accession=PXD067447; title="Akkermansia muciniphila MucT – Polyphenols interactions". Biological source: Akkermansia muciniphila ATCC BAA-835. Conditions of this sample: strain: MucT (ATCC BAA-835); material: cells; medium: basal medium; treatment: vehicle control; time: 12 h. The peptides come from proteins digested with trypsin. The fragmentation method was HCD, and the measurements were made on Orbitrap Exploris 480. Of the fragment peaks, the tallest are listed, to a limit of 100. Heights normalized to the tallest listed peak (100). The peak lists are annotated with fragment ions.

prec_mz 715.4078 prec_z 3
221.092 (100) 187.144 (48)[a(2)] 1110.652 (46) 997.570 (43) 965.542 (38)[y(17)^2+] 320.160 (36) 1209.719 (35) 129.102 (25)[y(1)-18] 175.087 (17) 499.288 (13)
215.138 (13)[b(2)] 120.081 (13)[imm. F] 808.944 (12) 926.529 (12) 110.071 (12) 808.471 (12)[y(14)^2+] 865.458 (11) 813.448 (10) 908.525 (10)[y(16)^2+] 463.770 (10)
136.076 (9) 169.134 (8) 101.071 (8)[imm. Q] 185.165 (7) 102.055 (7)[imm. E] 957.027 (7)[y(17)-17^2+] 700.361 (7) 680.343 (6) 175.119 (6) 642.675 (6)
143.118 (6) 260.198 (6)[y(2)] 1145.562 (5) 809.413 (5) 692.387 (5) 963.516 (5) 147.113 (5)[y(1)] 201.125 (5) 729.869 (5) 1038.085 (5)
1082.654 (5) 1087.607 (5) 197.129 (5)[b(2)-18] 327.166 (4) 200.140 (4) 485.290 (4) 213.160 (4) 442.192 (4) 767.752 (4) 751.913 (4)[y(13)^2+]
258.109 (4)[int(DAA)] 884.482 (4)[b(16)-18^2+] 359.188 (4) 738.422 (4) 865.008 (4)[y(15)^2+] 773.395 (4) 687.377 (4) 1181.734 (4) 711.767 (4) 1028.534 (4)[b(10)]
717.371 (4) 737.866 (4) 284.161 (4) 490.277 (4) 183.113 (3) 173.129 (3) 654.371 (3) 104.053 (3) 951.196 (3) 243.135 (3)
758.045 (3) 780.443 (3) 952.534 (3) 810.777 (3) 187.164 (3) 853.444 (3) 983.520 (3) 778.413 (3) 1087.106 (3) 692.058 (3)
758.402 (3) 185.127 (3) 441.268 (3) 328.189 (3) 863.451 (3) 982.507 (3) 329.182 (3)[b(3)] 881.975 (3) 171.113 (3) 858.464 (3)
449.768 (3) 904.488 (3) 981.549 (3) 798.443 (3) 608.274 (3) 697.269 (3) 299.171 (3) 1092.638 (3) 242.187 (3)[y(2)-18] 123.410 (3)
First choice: TINSLIEDAARQFNVLVIK - 0.90
PTMs: none | Chemical formula: C96H162N26O29 | Explained intensity: 26% | Bond coverage: 8 of 18 | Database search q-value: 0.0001 | Protein: D-ribose pyranase (Amuc_2159, B2UPT8) | Organism: Akkermansia muciniphila | Measured neutral mass: 2143.202 Da | Order not shown by the fragments: T1-I2, E7-A10, R11-V17